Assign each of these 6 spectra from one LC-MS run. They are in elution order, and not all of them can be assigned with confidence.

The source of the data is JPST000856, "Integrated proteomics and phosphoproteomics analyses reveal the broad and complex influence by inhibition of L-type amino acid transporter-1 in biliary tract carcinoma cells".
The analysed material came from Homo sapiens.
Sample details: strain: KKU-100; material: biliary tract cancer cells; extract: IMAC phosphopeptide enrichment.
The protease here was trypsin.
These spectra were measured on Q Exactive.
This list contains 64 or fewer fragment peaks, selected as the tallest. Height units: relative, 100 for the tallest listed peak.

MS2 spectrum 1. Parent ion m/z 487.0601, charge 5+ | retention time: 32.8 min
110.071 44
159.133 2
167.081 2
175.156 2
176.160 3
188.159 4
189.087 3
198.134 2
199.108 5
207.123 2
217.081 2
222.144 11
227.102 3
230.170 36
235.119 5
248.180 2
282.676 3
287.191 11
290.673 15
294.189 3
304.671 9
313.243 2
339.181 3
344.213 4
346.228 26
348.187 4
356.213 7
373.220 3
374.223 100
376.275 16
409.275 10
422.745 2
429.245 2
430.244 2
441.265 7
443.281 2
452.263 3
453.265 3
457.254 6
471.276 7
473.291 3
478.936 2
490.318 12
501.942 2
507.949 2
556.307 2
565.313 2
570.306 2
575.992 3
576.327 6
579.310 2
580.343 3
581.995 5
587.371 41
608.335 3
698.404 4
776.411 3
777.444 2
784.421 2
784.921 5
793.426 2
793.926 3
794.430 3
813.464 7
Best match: [TMT6plex]-GSPHSEGGK[TMT6plex]RS[Phospho]PEPNK[TMT6plex] - moderate, 75%; [TMT6plex]-GSPHS[Phospho]EGGK[TMT6plex]RSPEPNK[TMT6plex] - very low, 20%
The doubt is over which residue is modified.
Peak annotations (best match):
imm(H)	110.07
internal-SE-CO	189.09
internal-PE-CO	199.11
internal-PH-CO	207.12
internal-SE	217.08
internal-PE	227.10
intact tag	230.17
internal-PH	235.12
b(1)	287.19
y(3)++	294.19
b(4)++	304.67
b(5)-H2O++	339.18
a(2)	346.23
b(5)++	348.19
b(2)-H2O	356.21
b(2)	374.22
y(1)	376.28
a(3)	443.28
b(3)-H2O	453.27
b(3)	471.28
y(2)-NH3	473.29
y(2)	490.32
a(4)	580.34
y(3)	587.37
b(4)	608.34
y(4)-H2O	698.40
y(5)	813.46

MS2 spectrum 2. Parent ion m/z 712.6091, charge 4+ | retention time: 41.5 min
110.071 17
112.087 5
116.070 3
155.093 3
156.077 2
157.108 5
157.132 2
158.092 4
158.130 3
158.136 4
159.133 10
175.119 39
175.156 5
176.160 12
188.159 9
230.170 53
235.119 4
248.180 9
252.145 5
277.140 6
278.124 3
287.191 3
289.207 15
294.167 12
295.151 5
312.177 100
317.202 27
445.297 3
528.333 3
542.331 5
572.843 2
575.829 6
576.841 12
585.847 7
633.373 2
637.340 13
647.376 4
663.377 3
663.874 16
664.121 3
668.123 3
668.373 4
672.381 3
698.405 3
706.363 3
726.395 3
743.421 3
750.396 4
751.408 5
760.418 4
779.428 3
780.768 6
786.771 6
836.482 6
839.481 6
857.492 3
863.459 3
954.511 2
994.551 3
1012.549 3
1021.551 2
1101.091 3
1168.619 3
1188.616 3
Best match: [TMT6plex]-SPPSQK[TMT6plex]S[Phospho]PHDSK[TMT6plex]S[Phospho]PLDHR - high, 95%
Formula: C108[13C]12H196N31[15N]3O41P2
Bond coverage: 6 of 17
Order not fixed by the main ion series: P2-Q5, S7-S13, P14-D16
Peak annotations:
imm(H)	110.07
imm(R-NH3)	112.09
y(1)-H2O	157.11
y(1)-NH3	158.09
y(1)	175.12
intact tag	230.17
internal-PH	235.12
a(1)	289.21
y(2)-H2O	294.17
y(2)-NH3	295.15
y(2)	312.18
b(1)	317.20
internal-SK[TMT6plex]	445.30
b(6)++	542.33
y(8)-H3PO4++	575.83
b(7)-H3PO4++	576.84
y(5)	637.34
a(5)	698.41
y(6)-H3PO4	706.36
b(5)	726.40
y(11)-H3PO4++	750.40
b(10)-H3PO4++	751.41

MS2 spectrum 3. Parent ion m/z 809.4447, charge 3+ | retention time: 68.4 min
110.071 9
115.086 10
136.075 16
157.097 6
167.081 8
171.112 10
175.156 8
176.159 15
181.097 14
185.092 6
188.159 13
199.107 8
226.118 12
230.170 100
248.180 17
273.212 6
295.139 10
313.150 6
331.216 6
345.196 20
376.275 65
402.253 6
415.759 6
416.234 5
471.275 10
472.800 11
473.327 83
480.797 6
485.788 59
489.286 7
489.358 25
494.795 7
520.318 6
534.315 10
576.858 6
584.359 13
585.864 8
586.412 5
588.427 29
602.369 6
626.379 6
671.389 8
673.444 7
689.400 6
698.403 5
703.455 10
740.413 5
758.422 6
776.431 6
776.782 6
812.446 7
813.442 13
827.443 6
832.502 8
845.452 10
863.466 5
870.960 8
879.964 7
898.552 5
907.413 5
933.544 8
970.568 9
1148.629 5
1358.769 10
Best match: [TMT6plex]-DAGK[TMT6plex]GT[Phospho]PLTNTEDVLK[TMT6plex] - very high, 99%
Formula: C94[13C]12H180N22[15N]3O36P
Bond coverage: 11 of 15
Order not fixed by the main ion series: G3-K4, G5-T6, P7-L8, T9-N10
Peak annotations:
intact tag	230.17
b(1)	345.20
y(1)	376.28
b(4)++	415.76
b(2)	416.23
b(6)-H3PO4++	485.79
y(2)	489.36
b(7)-H3PO4++	534.32
y(3)	588.43
b(10)-H3PO4++	698.40
y(4)	703.46
precursor-H3PO4+++	776.78
b(12)-H3PO4++	813.44
y(5)	832.50
b(13)-H3PO4++	870.96
y(6)	933.54
b(6)-H3PO4	970.57
y(8)	1148.63
y(10)	1358.77

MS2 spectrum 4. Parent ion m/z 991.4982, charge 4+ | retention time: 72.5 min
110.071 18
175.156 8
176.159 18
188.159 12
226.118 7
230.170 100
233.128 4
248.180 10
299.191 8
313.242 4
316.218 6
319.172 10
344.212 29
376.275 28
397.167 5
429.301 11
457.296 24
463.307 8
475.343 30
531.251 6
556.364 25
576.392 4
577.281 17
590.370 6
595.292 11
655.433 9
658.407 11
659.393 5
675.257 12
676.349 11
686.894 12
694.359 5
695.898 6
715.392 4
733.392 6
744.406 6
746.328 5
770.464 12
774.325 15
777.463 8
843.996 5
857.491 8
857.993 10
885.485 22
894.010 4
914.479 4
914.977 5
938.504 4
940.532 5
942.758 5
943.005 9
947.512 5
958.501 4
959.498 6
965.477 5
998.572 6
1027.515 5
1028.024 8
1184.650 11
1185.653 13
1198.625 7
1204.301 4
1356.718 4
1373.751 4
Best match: [TMT6plex]-NIVVDDITEQK[TMT6plex]PEPQDDGK[TMT6plex]S[Phospho]TES[Phospho]DVK[TMT6plex] - low, 50%; [TMT6plex]-NIVVDDITEQK[TMT6plex]PEPQDDGK[TMT6plex]ST[Phospho]ES[Phospho]DVK[TMT6plex] - low, 40%; [TMT6plex]-NIVVDDITEQK[TMT6plex]PEPQDDGK[TMT6plex]S[Phospho]T[Phospho]ESDVK[TMT6plex] - very low, 5%
The doubt is over which residue is modified.
Peak annotations (best match):
intact tag	230.17
a(1)	316.22
b(1)	344.21
y(1)	376.28
a(2)	429.30
b(2)	457.30
y(2)	475.34
b(3)	556.36
y(3)	590.37
b(4)	655.43
y(4)-H3PO4	659.39
b(5)	770.46
b(11)++	857.49
b(11)++ 13C	857.99
b(6)	885.49
b(7)	998.57
b(10)	1356.72

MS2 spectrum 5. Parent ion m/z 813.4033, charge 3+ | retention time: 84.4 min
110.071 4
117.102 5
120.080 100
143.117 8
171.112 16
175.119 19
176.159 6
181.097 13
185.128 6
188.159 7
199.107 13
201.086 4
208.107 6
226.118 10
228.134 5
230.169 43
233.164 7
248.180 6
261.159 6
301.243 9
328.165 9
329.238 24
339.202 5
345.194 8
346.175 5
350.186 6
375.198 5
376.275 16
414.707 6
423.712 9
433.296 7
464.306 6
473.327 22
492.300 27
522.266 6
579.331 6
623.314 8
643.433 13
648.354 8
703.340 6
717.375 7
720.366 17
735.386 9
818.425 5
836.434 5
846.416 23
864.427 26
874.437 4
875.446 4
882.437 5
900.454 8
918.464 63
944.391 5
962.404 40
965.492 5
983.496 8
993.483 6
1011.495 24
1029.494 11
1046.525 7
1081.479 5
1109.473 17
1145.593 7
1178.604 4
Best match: [TMT6plex]-VYSS[Phospho]SEFLAVQPTPTFAER - high, 85%; [TMT6plex]-VYSSS[Phospho]EFLAVQPTPTFAER - very low, 10%
The doubt is over which residue is modified.
Formula: C105[13C]4H166N24[15N]O36P
Bond coverage: 13 of 18
Order not fixed by the main ion series: S4-E6, L8-A9, P12-T13, A17-E18
Peak annotations (best match):
imm(F)	120.08
internal-AV-CO	143.12
internal-AV	171.11
y(1)	175.12
internal-PT-H2O	181.10
internal-LA	185.13
internal-PT	199.11
internal-AE	201.09
internal-QP	226.12
internal-VQ	228.13
intact tag	230.17
internal-FL-CO	233.16
internal-FL	261.16
a(1)	301.24
internal-PTF-H2O	328.17
b(1)	329.24
internal-PTF	346.18
y(3)	375.20
a(2)	464.31
b(2)	492.30
y(4)	522.27
b(3)	579.33
y(5)	623.31
b(4)-H3PO4	648.35
y(6)-NH3	703.34
y(6)	720.37
b(5)-H3PO4	735.39
b(6)-H3PO4	864.43
y(8)-H2O	900.45
y(8)	918.46
b(6)-H2O	944.39
b(6)	962.40
b(7)-H3PO4	1011.50
y(9)-NH3	1029.49
y(9)	1046.53
a(7)	1081.48
b(7)	1109.47
y(10)	1145.59

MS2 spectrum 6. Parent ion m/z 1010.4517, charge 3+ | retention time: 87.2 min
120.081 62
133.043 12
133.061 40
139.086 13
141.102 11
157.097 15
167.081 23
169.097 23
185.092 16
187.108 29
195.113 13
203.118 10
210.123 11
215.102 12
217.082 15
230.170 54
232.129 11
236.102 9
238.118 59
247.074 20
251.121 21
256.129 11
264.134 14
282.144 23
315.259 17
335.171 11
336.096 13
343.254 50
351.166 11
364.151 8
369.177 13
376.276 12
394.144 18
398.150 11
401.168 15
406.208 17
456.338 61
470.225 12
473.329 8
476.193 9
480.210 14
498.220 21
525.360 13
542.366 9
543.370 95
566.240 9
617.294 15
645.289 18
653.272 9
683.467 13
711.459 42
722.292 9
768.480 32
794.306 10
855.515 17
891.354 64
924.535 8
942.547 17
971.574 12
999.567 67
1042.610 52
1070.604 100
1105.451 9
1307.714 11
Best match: [TMT6plex]-LLSPAGSSGAPAS[Phospho]PAC[Carbamidomethyl]SSPPSSEFMDVN - low, 60%; [TMT6plex]-LLSPAGSSGAPASPAC[Carbamidomethyl]SS[Phospho]PPSSEFMDVN - very low, 25%
The doubt is over which residue is modified.
Peak annotations (best match):
imm(F)	120.08
imm(C(cam))	133.04
y(1)	133.06
internal-PA-CO	141.10
internal-SP-CO	157.10
internal-SP-H2O	167.08
internal-PA	169.10
internal-SP	185.09
internal-PP	195.11
y(2)-NH3	215.10
internal-SE	217.08
intact tag	230.17
y(2)	232.13
internal-SPA-H2O	238.12
internal-MD	247.07
internal-SPA	256.13
internal-SPP-H2O	264.13
internal-SPP	282.14
a(1)	315.26
internal-PAS[Phospho]	336.10
b(1)	343.25
internal-SEF	364.15
internal-SSPP	369.18
internal-FMD	394.14
internal-PSSE	401.17
b(2)	456.34
internal-PPSSE	498.22
b(3)-H2O	525.36
b(3)	543.37
internal-PPSSEF	645.29
a(5)	683.47
b(5)	711.46
b(6)	768.48
b(7)	855.52
b(8)-H2O	924.54
b(8)	942.55
a(9)	971.57
b(9)	999.57
a(10)	1042.61
b(10)	1070.60
y(10)-NH3	1105.45
b(13)-H3PO4	1307.71